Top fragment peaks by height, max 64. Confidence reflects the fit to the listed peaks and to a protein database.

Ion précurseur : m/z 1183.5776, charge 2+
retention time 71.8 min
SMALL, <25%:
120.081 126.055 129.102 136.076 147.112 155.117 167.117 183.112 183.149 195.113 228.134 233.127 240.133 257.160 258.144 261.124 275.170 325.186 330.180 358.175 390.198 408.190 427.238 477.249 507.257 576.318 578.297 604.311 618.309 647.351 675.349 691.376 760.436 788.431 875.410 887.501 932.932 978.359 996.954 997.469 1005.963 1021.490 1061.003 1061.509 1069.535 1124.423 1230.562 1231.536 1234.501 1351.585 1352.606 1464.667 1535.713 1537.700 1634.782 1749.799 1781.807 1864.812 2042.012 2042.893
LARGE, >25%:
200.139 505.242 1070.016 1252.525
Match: NIPPYFVALVPQEEELDDQK with a sodium ion in place of a proton (+21.982 Da) (unlocalised)
Conf.: probable
Protein's organism: Homo sapiens
Observed mass: 2365.141 Da
Peak annotations:
120.081  imm F
129.102  y(1)-H2O+
136.076  imm Y
147.112  y(1)+
167.117  internal-PP-CO
195.113  internal-PP
200.139  a(2)+
228.134  b(2)+
233.127  internal-PY-CO
257.160  y(2)-H2O+
258.144  y(2)-NH3+
261.124  internal-PY
275.170  y(2)+
325.186  b(3)+
358.175  internal-PPY
390.198  y(3)+
408.190  internal-PYF
505.242  internal-PPYF
507.257  internal-PYFV
578.297  internal-PYFVA
604.311  internal-PPYFV
618.309  y(5)+
675.349  internal-PPYFVA
691.376  internal-PYFVAL
1021.490  y(17)++
1061.003  y(18)-H2O++
1061.509  y(18)-NH3++
1070.016  y(18)++
1252.525  y(10)+
1351.585  y(11)+
1464.667  y(12)+
1535.713  y(13)+
1634.782  y(14)+

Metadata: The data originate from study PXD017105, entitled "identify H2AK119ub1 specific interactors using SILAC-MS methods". Species: Homo sapiens. The sample: strain: HEK293T; material: nuclear extract pull-down; extract: mononucleosome pull-down, in-gel digest; bait: H2AK119ub1 mononucleosome and unmodified H2A mononucleosome mixed. Cleavage enzyme: trypsin. Fragmentation was carried out by HCD, with Q Exactive as the instrument.